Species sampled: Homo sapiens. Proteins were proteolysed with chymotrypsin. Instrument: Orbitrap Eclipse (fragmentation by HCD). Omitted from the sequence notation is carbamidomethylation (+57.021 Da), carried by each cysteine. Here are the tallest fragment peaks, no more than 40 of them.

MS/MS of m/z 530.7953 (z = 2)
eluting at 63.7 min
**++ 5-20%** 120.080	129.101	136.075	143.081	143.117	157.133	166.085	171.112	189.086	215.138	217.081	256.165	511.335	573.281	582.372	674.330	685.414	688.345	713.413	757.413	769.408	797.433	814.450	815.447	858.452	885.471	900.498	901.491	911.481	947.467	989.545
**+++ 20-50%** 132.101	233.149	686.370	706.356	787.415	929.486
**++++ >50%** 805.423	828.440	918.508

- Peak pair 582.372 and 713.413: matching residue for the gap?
  Observed 131.041, residue mass 131.040, matched to methionine (M).

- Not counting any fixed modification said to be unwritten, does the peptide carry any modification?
  No, none to report.

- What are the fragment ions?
  b8 828.440
y7 805.423
y8 918.508
y1 132.101
b9 929.486
y7-H2O 787.415
y6 706.356
y2 233.149
b7 713.413
b2 143.081
a7 685.414
b9-H2O 911.481
b3 256.165
int(DT) 217.081
a9 901.491
b5 511.335
y9 989.545
b6 582.372
y8-H2O 900.498
y2-H2O 215.138
y6-H2O 688.345
int(DT-CO) 189.086

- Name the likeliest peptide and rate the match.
  AAIVRAMDTL [very high]

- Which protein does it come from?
  Guanine nucleotide-binding protein G(o) subunit alpha (GNAO1, P09471), residues 82 to 91.